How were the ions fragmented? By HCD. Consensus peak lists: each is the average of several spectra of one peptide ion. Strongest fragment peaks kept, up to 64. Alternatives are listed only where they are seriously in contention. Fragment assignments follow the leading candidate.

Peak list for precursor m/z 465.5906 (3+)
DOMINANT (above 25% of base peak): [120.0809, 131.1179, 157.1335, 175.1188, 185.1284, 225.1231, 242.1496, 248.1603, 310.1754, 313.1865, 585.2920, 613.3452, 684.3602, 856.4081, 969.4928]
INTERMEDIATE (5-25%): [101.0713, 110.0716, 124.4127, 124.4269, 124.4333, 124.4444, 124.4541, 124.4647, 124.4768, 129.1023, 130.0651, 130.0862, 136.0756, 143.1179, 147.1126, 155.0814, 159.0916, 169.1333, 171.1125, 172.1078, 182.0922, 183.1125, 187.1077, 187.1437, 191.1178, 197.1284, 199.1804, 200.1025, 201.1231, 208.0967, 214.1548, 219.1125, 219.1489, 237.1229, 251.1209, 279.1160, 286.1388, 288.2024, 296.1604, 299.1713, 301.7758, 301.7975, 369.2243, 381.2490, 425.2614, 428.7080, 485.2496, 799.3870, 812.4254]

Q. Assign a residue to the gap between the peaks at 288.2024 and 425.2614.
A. Observed 137.0590, residue mass 137.0589, matched to histidine (H).

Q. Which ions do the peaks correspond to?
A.
* 175.1188 = y1+ +R
* 288.2024 = y2+ +I
* 425.2614 = y3+ +H
* 585.2920 = y4+ +C[Carbamidomethyl]
* 684.3602 = y5+ +V
* 799.3870 = y6+ +D
* 856.4081 = y7+ +G
* 428.7080 = y7++
* 969.4928 = y8+ +L
* 485.2496 = y8++
* 242.1496 = b2+ +LQ
* 313.1865 = b3+ +A
* 225.1231 = b2-NH3+
* 296.1604 = b3-NH3+
* 214.1548 = a2+
* 286.1388 = internal-LGD
* 101.0713 = Q immonium
* 110.0716 = H immonium

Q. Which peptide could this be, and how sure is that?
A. LQAILGDVC[Carbamidomethyl]HIR (99%)